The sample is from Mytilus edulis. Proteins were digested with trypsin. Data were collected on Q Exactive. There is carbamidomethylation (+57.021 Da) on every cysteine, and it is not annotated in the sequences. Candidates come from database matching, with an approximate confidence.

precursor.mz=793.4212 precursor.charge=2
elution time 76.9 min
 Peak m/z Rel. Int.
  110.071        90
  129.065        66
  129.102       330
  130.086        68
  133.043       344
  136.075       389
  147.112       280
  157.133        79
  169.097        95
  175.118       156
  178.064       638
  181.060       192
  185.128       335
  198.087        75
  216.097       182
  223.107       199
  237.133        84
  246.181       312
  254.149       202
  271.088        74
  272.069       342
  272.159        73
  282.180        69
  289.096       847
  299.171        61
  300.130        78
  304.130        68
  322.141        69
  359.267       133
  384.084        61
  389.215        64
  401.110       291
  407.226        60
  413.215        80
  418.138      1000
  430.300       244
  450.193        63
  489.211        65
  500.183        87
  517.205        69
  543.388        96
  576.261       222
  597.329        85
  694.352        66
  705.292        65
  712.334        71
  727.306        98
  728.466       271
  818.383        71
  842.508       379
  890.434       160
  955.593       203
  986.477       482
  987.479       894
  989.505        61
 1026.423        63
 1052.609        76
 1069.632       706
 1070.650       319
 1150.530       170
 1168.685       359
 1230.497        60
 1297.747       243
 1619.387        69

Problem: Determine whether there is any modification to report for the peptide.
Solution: No, there is none to report.

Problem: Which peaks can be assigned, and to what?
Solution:
ion	m/z
y1-H2O	129.102
y1-NH3	130.086
a1	133.043
y1	147.112
y2	246.181
b2-H2O	271.088
b2-NH3	272.069
b2	289.096
GQI internal	299.171
NGQ internal	300.130
y3	359.267
b3-NH3	401.110
LNGQ internal	413.215
b3	418.138
y4	430.300
a4	489.211
b4-NH3	500.183
b4	517.205
y5	543.388
b6-NH3	727.306
y7	728.466
y8	842.508
y9	955.593
b9-NH3	1026.423
y10-NH3	1052.609
y10	1069.632
y12	1297.747

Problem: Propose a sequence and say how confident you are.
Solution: CQEVNLNGQIAIVK
Confidence: very strong
Apparently also in the isolation window: LASYYPALEGQDEK (2+), giving b2 185.128, b3 272.159, y5 576.261, y7 818.383, y9 986.477